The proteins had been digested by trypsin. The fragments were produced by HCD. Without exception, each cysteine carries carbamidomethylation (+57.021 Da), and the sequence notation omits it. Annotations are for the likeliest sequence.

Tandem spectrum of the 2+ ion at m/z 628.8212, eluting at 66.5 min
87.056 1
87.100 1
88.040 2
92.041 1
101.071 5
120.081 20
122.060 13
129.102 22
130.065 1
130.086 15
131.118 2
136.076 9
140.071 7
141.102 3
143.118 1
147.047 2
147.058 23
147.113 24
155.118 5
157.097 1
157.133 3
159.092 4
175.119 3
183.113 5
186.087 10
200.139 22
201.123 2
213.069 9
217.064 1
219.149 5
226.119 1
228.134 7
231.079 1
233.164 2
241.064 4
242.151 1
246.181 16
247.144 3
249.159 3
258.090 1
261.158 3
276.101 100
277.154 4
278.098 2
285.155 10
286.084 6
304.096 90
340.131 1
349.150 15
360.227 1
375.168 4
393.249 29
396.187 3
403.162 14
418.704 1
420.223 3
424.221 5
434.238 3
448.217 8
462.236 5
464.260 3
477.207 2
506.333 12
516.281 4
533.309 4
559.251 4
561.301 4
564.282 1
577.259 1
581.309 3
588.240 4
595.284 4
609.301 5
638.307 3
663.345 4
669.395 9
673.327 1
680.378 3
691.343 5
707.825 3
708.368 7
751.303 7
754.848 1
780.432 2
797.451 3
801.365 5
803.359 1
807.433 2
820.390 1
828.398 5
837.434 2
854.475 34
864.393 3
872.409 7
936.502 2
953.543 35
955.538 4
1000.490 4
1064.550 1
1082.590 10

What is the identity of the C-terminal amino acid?
Lysine, i.e. K.

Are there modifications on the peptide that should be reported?
Modified: yes (carbamylation on the N-terminus).

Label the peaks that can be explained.
101.07 = Q immonium, 120.08 = F immonium, 129.10 = y1-H2O, 130.09 = y1-NH3, 136.08 = Y immonium, 147.06 = a1, 147.11 = y1, 157.10 = int. VG, 186.09 = int. GQ, 219.15 = int. FV-CO, 233.16 = int. IF-CO, 246.18 = y2, 247.14 = int. FV, 249.16 = int. YI-CO, 261.16 = int. IF, 276.10 = a2, 277.15 = int. YI, 285.16 = int. VGQ, 286.08 = b2-H2O, 304.10 = b2, 349.15 = int. GQY, 360.23 = int. IFV, 375.17 = a3, 393.25 = y3, 403.16 = b3, 424.22 = int. YIF, 448.22 = int. VGQY, 462.24 = int. GQYI, 506.33 = y4, 588.24 = b5, 669.40 = y5, 751.30 = b6, 780.43 = y6-NH3, 797.45 = y6, 854.48 = y7, 864.39 = b7, 953.54 = y8, 1082.59 = y9

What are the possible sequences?
[Carbamyl]-MEVGQYIFVK (0.99)

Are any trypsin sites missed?
There are none.